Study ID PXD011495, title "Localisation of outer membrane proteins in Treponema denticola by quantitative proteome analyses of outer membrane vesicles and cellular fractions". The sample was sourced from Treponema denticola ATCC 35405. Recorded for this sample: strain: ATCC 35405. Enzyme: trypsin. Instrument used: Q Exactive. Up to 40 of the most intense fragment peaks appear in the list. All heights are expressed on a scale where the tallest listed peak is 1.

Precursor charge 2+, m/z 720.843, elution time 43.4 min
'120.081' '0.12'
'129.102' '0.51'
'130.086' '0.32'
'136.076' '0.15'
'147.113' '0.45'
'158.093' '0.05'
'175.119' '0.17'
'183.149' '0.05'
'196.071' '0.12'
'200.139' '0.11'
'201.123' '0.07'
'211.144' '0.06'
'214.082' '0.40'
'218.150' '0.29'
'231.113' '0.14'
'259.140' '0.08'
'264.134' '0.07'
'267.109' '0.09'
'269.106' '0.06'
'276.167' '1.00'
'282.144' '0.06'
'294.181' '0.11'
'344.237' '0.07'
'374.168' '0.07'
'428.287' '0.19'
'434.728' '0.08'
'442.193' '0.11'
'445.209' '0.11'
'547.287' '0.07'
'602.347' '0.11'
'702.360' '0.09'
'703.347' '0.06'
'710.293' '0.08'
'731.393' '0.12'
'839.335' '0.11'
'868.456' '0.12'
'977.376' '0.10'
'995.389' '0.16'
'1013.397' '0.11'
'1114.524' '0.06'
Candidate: (ac)-GNLDMHESSPLAK [probable, 85%]
Modified residues: acetylation on the N-terminus
Bonds covered: 9 of 12
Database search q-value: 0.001
Protein: Surface antigen, putative (TDE_2735, Q73J41)
Position in protein: 170-182
Stretches of unproven order: G1-N2, P10-L11
Identified fragments:
129.10	y1-H2O
130.09	y1-NH3
147.11	y1
183.15	PL-CO internal
196.07	b2-H2O
200.14	y2-H2O
201.12	y2-NH3
211.14	PL internal
214.08	b2
218.15	y2
267.11	HE internal
269.11	MH internal
428.29	y4
434.73	y8²⁺
442.19	b4
602.35	y6
710.29	b6
731.39	y7
839.34	b7
868.46	y8
995.39	b9-H2O
1013.40	b9
1114.52	y10